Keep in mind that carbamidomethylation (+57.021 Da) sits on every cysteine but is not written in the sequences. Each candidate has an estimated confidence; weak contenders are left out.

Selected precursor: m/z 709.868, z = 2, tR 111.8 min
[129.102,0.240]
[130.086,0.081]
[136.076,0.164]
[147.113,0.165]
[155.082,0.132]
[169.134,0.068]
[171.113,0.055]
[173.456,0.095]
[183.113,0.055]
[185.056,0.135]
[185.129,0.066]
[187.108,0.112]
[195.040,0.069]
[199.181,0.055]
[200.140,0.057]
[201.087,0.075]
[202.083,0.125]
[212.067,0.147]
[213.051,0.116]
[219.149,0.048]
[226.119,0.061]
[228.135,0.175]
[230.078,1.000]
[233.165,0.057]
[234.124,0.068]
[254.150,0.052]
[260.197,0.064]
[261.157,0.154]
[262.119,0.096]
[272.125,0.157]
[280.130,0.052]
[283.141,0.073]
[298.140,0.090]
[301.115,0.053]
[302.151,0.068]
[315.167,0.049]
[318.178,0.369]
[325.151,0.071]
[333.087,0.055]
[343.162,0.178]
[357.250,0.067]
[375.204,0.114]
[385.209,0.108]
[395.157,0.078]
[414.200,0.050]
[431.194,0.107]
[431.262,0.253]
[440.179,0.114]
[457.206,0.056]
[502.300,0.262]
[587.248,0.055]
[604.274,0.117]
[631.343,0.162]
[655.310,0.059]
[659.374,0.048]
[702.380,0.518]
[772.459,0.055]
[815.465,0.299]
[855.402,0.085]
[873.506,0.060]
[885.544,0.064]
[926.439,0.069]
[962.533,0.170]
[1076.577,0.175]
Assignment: DNLNFIAEALGNK [99%]
Elemental formula: C62H99N17O21
Monoisotopic mass: 1417.7201 Da
Share of listed intensity explained: 72%
Bond coverage: 11 of 12
Protein match: site-specific DNA-methyltransferase (adenine-specific) (HMPREF0397_1331, D5RDP6)
Residues: 1057-1069
Protein's organism: Fusobacterium nucleatum
Observed mass: 1417.721 Da
Ion assignments:
mz,ion
147.113,y1+
261.157,y2+
318.178,y3+
431.262,y4+
502.300,y5+
631.343,y6+
702.380,y7+
815.465,y8+
962.533,y9+
1076.577,y10+
230.078,b2+
343.162,b3+
457.206,b4+
604.274,b5+
129.102,y1-H2O+
130.086,y1-NH3+
212.067,b2-H2O+
213.051,b2-NH3+
325.151,b3-H2O+
440.179,b4-NH3+
587.248,b5-NH3+
202.083,a2+
315.167,a3+
171.113,internal LG
185.129,internal IA
200.140,internal NL-CO
201.087,internal AE
228.135,internal NL
234.124,internal NF-CO
262.119,internal NF
272.125,internal AEA
375.204,internal LNF
385.209,internal IAEA

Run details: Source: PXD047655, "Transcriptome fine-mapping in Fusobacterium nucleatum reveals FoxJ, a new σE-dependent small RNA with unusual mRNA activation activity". The sample analysed here came from Fusobacterium nucleatum subsp. nucleatum ATCC 23726. The proteins underwent trypsin digestion. The mass spectrometer used was Orbitrap Fusion, with HCD as the fragmentation method.